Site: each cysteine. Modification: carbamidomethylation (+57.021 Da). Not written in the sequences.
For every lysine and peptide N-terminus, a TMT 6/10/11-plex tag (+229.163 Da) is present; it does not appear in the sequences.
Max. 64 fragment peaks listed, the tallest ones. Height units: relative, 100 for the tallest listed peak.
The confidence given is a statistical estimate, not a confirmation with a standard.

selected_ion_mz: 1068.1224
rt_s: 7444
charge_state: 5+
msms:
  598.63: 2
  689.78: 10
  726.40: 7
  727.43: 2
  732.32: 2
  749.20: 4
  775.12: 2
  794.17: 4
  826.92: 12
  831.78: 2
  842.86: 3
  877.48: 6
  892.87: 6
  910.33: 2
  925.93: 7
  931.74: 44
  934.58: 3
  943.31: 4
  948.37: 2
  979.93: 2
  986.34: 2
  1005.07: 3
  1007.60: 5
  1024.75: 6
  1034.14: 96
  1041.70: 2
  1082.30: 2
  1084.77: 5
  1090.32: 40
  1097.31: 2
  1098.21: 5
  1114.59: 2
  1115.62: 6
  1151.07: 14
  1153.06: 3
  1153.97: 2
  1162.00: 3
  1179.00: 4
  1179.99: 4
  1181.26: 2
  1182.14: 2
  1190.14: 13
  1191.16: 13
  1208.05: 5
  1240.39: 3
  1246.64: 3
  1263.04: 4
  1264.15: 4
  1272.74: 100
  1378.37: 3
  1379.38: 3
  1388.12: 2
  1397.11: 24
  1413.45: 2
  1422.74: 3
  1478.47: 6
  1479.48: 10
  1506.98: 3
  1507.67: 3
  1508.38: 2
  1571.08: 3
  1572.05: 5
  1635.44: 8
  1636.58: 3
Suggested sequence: M(+15.99)QELYGDGKDGDTQTDAGGEPDSLGQQPTDTPYEWDLDKK picked at isotope +3
Assignment confidence: 35%
Alternatives: M(+15.99)Q(+0.98)ELYGDGKDGDTQTDAGGEPDSLGQQPTDTPYEWDLDKK picked at isotope +2 (25%); M(+15.99)QELYGDGKDGDTQ(+0.98)TDAGGEPDSLGQQPTDTPYEWDLDKK picked at isotope +2 (25%)
A deamidated peptide is hard to tell from a heavier isotope of the unmodified one.
From protein: 17S U2 SnRNP complex component HTATSF1 (HTATSF1, O43719); Species: Homo sapiens; Precursor neutral mass: 5335.576 Da (M+3 peak)
Peaks accounted for under the best match: y9^2 (826.92); y16^2 (1190.14); b22^2 (1378.37); b25^2 (1506.98)

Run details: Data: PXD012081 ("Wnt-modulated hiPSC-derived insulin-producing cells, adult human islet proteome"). The biological material was derived from Homo sapiens. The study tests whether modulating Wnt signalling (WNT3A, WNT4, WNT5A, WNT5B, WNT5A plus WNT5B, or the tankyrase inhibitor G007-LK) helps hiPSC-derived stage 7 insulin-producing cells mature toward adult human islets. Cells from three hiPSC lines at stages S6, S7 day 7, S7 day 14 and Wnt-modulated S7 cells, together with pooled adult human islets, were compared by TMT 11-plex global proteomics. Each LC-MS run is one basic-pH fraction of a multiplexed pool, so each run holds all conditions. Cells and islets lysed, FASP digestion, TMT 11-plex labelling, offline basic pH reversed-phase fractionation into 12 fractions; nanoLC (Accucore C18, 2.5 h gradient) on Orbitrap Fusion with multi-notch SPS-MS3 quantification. Experimental condition: run type: fraction series; material: hiPSC-derived pancreatic endocrine cells and adult pancreatic islets (mixed in TMT pool); extract: basic pH reversed-phase peptide fraction. Cleavage enzyme: trypsin. These are CID spectra acquired on Orbitrap Fusion. The fragment scans are low resolution (about ±0.5 m/z).